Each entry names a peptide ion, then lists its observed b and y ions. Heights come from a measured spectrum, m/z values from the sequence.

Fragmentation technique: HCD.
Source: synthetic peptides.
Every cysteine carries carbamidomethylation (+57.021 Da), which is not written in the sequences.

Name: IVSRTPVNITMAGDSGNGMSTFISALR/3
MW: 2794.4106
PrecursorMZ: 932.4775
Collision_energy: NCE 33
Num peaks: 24
175.119 999 y1
213.160 197 b2
288.203 140 y2
434.256 116 b8++
446.272 365 y4
456.293 113 b4
541.322 282 b10++
557.341 108 b5
559.356 192 y5
706.425 267 y6
728.385 125 b14++
753.462 240 b7
807.472 221 y7
867.505 751 b8
894.504 585 y8
1025.545 287 y9
1081.636 244 b10
1082.566 456 y10
1196.609 182 y11
1253.631 309 y12
1340.663 288 y13
1341.671 273 y26++
1455.690 231 y14
1512.711 264 y15

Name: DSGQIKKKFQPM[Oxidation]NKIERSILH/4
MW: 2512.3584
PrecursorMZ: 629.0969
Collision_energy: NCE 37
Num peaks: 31
156.077 999 y1
203.066 108 b2
269.161 98 y2
313.193 12 y5++
388.146 110 b4
434.256 21 y7++
443.261 27 b8++
451.915 36 y11+++
498.303 20 y8++
501.230 28 b5
516.795 25 b9++
580.825 51 b10++
586.322 21 y14+++
587.322 15 b15+++
625.378 26 y5
628.843 55 y10++
629.021 26 y15+++
629.351 236 b11++
671.719 32 y16+++
677.369 126 y11++
709.414 27 y17+++
711.381 20 b18+++
754.421 65 y6
757.420 26 b7
771.107 22 y19+++
786.770 26 b20+++
814.932 28 y13++
867.505 65 y7
878.980 27 y14++
1109.643 27 y9
1160.642 15 b10

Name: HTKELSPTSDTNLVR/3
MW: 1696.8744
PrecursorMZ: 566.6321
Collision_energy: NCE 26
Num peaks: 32
175.119 105 y1
239.114 98 b2
274.187 64 y2
301.685 14 y5++
305.171 13 b5++
348.687 94 b6++
387.271 73 y3
397.214 142 b7++
402.714 14 y7++
447.738 180 b8++
453.238 12 y8++
491.254 70 b9++
496.251 14 b4
501.314 132 y4
501.764 999 y9++
545.280 90 y10++
548.767 136 b10++
599.291 50 b11++
602.362 272 y5
609.336 84 b5
656.312 36 b12++
696.367 421 b6
712.854 21 b13++
717.389 274 y6
730.391 60 y13++
762.389 15 b14++
780.915 109 y14++
804.421 798 y7
894.468 15 b8
905.469 338 y8
1002.521 330 y9
1089.553 40 y10

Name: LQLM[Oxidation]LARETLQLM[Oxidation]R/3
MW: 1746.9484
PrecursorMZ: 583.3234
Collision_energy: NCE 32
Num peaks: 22
175.119 127 y1
242.150 711 b2
282.152 15 y4++
355.234 63 b3
435.238 58 y3
486.271 15 b8++
502.269 36 b4
531.790 51 y8++
536.795 31 b9++
563.297 103 y4
567.308 145 y9++
615.353 22 b5
623.850 212 y10++
657.366 21 b11++
676.381 55 y5
697.368 261 y11++
713.908 43 b12++
753.910 999 y12++
777.429 249 y6
817.939 197 y13++
906.471 38 y7
1072.582 19 b9

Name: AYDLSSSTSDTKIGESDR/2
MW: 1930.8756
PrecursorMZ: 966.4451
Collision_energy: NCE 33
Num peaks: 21
175.119 236 y1
235.108 177 b2
350.135 999 b3
377.178 159 y3
463.219 76 b4
550.251 36 b5
563.242 488 y5
648.307 50 y12++
676.326 237 y6
691.823 124 y13++
735.339 231 y14++
791.881 344 y15++
804.421 142 y7
849.395 215 y16++
905.469 438 y8
1020.496 159 y9
1107.528 356 y10
1208.575 239 y11
1295.607 363 y12
1382.639 363 y13
1469.671 319 y14